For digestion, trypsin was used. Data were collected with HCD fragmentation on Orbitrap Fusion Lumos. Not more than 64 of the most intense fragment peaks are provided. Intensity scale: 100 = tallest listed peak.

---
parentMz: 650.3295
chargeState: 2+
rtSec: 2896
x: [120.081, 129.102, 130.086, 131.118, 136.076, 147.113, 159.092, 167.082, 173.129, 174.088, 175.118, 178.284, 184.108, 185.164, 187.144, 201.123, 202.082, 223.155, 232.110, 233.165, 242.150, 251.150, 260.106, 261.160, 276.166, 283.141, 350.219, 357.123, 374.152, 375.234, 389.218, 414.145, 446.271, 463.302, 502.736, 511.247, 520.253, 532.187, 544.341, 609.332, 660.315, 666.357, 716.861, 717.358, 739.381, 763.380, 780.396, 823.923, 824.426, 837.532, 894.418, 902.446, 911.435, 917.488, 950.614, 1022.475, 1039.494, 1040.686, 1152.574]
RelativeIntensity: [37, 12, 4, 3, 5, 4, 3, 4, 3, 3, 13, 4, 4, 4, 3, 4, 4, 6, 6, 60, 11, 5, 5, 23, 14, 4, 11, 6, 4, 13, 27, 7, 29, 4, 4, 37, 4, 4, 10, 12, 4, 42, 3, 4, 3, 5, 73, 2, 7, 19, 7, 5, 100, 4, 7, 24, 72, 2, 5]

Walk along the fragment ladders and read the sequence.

Precursor neutral mass is 1298.644 Da (m/z 650.3295, charge state 2+).

y series, read from the C-terminus, starting from water plus a proton (19.018):
y1 175.118: +156.100 = R
y2 276.166: +101.048 = T
y3 375.234: +99.068 = V
y4 446.271: +71.037 = A
y5 609.332: +163.061 = Y
y6 666.357: +57.025 = G
y7 780.396: +114.039 = N
y8 911.435: +131.039 = M
y9 1039.494: +128.059 = Q
y10 1152.574: +113.080 = L/I
Step from the final y ion to the whole peptide (MH+): 147.08 = F

The b series goes from the N-terminus, and its starting value is a proton (1.007):
b2 261.160: +260.153 = a gap that could be F + L/I
b3 389.218: +128.058 = Q
b4 520.253: +131.035 = M

Sequence matched: FLQMNGYAVTR (theoretical mass 1298.644 Da). The steps do not tell L from I, so the letters chosen there are not shown by the ladders.

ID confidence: 99%
Peaks accounted for:
120.081: immonium F
136.076: immonium Y
173.129: VT-CO internal
175.118: y1
201.123: VT internal
232.110: QM-CO internal
233.165: a2
242.150: LQ internal
260.106: QM internal
261.160: b2
276.166: y2
375.234: y3
389.218: b3
446.271: y4
511.247: y9-H2O^2+
520.253: b4
609.332: y5
666.357: y6
763.380: y7-NH3
780.396: y7
894.418: y8-NH3
911.435: y8
1022.475: y9-NH3
1039.494: y9
1152.574: y10